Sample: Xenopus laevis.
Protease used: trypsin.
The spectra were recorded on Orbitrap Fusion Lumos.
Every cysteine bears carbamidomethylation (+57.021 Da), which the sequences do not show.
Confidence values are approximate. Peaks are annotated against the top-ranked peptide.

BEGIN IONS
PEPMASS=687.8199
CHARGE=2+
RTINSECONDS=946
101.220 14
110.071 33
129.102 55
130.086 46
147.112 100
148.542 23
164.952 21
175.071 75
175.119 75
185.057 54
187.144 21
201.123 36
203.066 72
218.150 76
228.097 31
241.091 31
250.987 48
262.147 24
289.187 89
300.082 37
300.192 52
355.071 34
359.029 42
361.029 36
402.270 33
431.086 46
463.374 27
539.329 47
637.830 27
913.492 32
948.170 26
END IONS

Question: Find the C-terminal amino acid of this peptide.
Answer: Residue: lysine (K).

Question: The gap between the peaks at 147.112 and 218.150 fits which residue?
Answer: The peaks are 71.038 apart, matching alanine (A) with residue mass 71.037.

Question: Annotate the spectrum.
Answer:
y1 +K: 147.112
y2 +A: 218.150
y3 +A: 289.187
y4 +L: 402.270
y5 +H: 539.329
y8 +TCL: 913.492
b2 +DS: 203.066
y1-H2O: 129.102
y1-NH3: 130.086
y2-NH3: 201.123
b2-H2O: 185.057
b3-H2O: 300.082
a2: 175.071
Imm-H: 110.071

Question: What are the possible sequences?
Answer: DSDGSTCLHLAAK - confident

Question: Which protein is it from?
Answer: Histone-lysine N-methyltransferase EHMT1 isoform X1 (ehmt1.L, A0A8J0TFV3), residues 873 to 885.

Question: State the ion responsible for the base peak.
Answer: At m/z 147.112: y1, corresponding to the last residue (K), charge 1+.

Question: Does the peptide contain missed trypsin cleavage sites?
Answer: Count: 0.

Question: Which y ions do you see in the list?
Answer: y1, y2, y3, y4, y5 and y8.